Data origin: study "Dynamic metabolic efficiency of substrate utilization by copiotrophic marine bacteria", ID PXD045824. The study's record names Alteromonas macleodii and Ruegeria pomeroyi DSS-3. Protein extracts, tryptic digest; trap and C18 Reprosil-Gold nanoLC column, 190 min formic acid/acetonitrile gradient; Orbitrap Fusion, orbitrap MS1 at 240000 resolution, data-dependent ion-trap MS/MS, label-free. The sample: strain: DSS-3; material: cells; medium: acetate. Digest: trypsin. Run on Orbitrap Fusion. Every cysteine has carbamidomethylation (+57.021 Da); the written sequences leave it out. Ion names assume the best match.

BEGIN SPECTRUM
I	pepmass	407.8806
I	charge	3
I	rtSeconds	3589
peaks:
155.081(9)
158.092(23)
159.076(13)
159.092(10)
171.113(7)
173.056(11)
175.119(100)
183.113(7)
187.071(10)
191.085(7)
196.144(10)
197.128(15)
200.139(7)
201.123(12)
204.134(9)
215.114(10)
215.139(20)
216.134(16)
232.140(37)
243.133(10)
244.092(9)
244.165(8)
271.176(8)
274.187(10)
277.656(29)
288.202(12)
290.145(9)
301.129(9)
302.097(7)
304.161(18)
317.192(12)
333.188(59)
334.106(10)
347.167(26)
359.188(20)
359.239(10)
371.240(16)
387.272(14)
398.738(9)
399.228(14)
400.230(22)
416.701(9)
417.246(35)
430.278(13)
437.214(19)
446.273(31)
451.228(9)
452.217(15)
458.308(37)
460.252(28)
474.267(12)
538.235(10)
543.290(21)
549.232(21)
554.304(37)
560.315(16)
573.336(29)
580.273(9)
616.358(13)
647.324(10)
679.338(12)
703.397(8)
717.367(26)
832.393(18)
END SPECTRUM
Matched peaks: y1 +R 175.119, y2 +G 232.140, y3 +T 333.188, y4 +L 446.273, y5 +N 560.315, b2 +SK 216.134, b5 +SMD 549.232, y1-NH3 158.092, y2-NH3 215.114, y5-NH3 543.290, y8-H2O++ 451.228, internal SMD 334.106
Best candidate: SKSMDLNLTGR
Confidence: 99%
PTMs: none
Theoretical neutral mass: 1220.6183 Da
Mass error: +1.3 ppm
Intensity explained: 32%
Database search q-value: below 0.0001
Protein: enoyl-CoA hydratase (SPO0147, Q5LWT8)
Organism: Ruegeria pomeroyi
Order not fixed by the main ion series: S1-K2, S3-D5